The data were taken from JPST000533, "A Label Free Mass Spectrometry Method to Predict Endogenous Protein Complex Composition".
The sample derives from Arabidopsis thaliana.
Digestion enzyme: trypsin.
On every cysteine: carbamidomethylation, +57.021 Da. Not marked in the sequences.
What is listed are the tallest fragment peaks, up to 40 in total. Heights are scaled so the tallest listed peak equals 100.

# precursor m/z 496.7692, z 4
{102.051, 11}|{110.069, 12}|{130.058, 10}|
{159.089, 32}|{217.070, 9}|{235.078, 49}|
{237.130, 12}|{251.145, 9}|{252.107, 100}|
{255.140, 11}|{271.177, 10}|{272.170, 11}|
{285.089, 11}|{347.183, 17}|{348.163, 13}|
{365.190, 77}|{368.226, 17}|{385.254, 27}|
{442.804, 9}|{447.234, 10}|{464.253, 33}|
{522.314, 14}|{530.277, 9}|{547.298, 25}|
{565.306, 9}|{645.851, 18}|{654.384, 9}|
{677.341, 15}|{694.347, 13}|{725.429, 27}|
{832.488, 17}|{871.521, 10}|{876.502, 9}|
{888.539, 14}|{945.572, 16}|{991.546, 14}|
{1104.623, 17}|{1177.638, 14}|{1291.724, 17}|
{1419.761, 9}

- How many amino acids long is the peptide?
  16 amino acid residues.

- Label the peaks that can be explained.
  385.254 y3 +PRL, 888.539 y7, 1104.623 y9 +DT, 645.851 y10 2+ +W, 252.107 b2 +NH, 365.190 b3 +I, 464.253 b4 +V, 565.306 b5 +T, 694.347 b6 +E, 271.177 y2-NH3, 368.226 y3-NH3, 871.521 y7-NH3, 235.078 b2-NH3, 347.183 b3-H2O, 348.163 b3-NH3, 447.234 b4-NH3, 547.298 b5-H2O, 110.069 immonium H, 159.089 immonium W

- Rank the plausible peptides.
  NHIVTEWDTPRHLPRL
Reliability: 0.99

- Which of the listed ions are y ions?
  y3, y7, y9 and y10.